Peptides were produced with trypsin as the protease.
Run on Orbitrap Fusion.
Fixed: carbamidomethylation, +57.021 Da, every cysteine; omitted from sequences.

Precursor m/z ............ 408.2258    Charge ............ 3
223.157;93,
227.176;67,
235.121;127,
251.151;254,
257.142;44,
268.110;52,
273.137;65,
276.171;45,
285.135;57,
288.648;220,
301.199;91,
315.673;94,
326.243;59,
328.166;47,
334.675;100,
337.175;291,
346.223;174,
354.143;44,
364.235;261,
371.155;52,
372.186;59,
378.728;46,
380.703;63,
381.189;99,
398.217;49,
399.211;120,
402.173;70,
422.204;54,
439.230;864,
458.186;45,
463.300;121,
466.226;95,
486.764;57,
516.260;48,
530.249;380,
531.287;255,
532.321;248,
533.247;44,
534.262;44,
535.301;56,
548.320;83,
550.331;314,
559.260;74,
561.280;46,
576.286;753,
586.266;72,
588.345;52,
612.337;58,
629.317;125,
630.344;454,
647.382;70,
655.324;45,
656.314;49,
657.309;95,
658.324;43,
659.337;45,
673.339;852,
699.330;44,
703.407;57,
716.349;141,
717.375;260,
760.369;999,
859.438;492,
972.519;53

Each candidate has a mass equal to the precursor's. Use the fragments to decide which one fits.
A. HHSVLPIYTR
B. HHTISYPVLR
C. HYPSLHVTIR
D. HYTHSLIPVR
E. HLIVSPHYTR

Candidate E. Number of matched b and y ions: 2 for A, 3 for B, 0 for C, 1 for D and 15 for E.

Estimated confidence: 99%
Explained peaks: 276.17: y(2), 439.23: y(3), 576.29: y(4), 288.65: y(4)++, 673.34: y(5), 337.18: y(5)++, 760.37: y(6), 859.44: y(7), 972.52: y(8), 486.76: y(8)++, 251.15: b(2), 364.24: b(3), 463.30: b(4), 550.33: b(5), 647.38: b(6), 422.20: y(3)-NH3, 559.26: y(4)-NH3, 655.32: y(5)-H2O, 656.31: y(5)-NH3, 328.17: y(5)-H2O++, 346.22: b(3)-H2O, 532.32: b(5)-H2O, 223.16: a(2), 227.18: internal LI, 326.24: internal LIV, 402.17: internal HYT
Another precursor seems to contribute: NAGYTSVMSHR, 3+, precursor 408.19. Ions: 399.21: y(3), 530.25: y(4), 629.32: y(5), 716.35: y(6)